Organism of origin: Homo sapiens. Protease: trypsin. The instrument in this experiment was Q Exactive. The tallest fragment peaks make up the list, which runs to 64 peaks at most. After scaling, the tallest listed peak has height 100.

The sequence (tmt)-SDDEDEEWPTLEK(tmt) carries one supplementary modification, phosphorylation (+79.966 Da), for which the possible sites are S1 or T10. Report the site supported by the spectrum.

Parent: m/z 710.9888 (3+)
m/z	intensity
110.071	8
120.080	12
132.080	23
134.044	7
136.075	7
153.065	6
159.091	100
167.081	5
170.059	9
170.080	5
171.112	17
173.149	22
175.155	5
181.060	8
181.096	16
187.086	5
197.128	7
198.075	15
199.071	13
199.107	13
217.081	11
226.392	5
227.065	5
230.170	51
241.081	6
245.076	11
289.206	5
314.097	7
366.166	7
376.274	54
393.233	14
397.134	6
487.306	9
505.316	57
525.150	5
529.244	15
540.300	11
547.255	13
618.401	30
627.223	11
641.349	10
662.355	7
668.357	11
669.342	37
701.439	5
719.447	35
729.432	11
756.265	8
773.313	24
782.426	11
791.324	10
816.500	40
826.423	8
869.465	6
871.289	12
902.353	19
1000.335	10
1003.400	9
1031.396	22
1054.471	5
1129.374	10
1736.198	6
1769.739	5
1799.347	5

Supporting ion data: y4+ at 719.447, y5+ at 816.500 and b5+ at 871.289. Fit: S1, not T10. S1 carries the modification: (tmt)-S(ph)DDEDEEWPTLEK(tmt).

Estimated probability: 99%
Peak assignments:
159.091: immonium W
505.316: y2+
376.274: y1+
230.170: whole tag
816.500: y5+
719.447: y4+
618.401: y3+
773.313: b5-H3PO4+
1031.396: b7-H3PO4+
902.353: b6-H3PO4+
171.112: int PT-CO
181.096: int PT-H2O
529.244: b3-H3PO4+
199.107: int PT
871.289: b5+
217.081: int DE-CO
627.223: b3+
245.076: int DE
1129.374: b7+
1000.335: b6+
487.306: y2-H2O+
756.265: b4+
227.065: int DE-H2O
701.439: y4-H2O+